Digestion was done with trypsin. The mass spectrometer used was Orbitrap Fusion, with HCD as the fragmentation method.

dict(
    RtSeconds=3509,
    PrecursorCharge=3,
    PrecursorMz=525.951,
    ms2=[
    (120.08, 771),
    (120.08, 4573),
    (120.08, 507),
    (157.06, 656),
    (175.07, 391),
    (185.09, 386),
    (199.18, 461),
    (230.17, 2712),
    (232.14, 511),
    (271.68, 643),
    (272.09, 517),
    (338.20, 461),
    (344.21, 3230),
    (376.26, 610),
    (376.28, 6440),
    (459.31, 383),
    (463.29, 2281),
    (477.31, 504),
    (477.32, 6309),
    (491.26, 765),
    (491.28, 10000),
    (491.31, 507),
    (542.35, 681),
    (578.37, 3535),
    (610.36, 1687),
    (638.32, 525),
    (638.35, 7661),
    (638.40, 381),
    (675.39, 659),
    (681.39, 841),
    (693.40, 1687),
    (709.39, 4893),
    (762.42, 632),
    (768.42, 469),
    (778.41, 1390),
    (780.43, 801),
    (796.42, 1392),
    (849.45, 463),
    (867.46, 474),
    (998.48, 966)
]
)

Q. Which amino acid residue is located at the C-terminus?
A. That is lysine (K).

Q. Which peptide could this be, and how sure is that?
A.
1. (+229.16)-NFFASSDTTK(+229.16): 99%

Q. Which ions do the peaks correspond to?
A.
mz,ion
376.28,y1
477.32,y2
578.37,y3
693.40,y4
780.43,y5
867.46,y6
344.21,b1
491.28,b2
638.35,b3
709.39,b4
796.42,b5
998.48,b7
459.31,y2-H2O
675.39,y4-H2O
338.20,y4-H2O++
762.42,y5-H2O
849.45,y6-H2O
778.41,b5-H2O
463.29,a2
610.36,a3
681.39,a4
768.42,a5
157.06,internal SS-H2O
175.07,internal SS
120.08,immonium F
230.17,intact tag

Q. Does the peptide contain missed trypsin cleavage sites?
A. Count: 0.

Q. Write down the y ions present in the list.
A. y1, y2, y3, y4, y5 and y6.

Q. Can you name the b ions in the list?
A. b1, b2, b3, b4, b5 and b7.

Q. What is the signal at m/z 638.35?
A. Peak at m/z 638.35, assigned b3: the first 3 residues (NFF), charge 1+.